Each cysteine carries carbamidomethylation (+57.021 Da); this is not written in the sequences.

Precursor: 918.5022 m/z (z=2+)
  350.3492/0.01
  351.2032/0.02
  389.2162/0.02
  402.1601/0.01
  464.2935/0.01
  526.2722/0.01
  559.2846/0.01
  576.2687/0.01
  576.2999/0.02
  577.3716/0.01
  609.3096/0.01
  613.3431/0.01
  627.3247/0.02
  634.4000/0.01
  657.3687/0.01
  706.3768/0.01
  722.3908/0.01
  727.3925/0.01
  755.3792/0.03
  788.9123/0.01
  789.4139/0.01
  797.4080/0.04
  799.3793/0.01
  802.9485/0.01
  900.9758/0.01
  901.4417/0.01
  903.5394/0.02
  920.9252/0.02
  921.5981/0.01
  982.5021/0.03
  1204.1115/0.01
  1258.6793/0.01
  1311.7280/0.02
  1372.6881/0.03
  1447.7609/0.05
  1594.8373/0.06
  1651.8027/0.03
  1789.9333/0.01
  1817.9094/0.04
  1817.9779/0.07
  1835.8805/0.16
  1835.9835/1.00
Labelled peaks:
mz,ion
351.2032,y3 +FGK
464.2935,y4 +L
577.3716,y5 +L
634.4000,y6 +G
1447.7609,y14
1594.8373,y15 +F
389.2162,b3 +LQF
526.2722,b4 +H
627.3247,b5 +T
755.3792,b7 +GA
982.5021,b9 +VQ
1372.6881,b13
788.9123,y15-H2O 2+
789.4139,y15-NH3 2+
609.3096,b5-H2O
1835.9835,precursor
Call: LQFHTGAVQGYGLLFGK (99%)
Mods: none
Calculated mass: 1834.9730 Da
Explained intensity: 69%
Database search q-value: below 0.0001
Protein match: Tensin-3 (Tns3, Q5SSZ5)
Protein positions: 260-276

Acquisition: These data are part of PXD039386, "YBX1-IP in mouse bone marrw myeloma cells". The sample under study is from Mus musculus. Conditions of this sample: material: bone marrow myeloma cells; treatment: immunoprecipitation with anti-YBX1 antibody; extract: YBX1 immunoprecipitate, in-gel trypsin digest. Protease: trypsin. The peptide ions were fragmented by CID; the mass spectrometer was Q Exactive HF.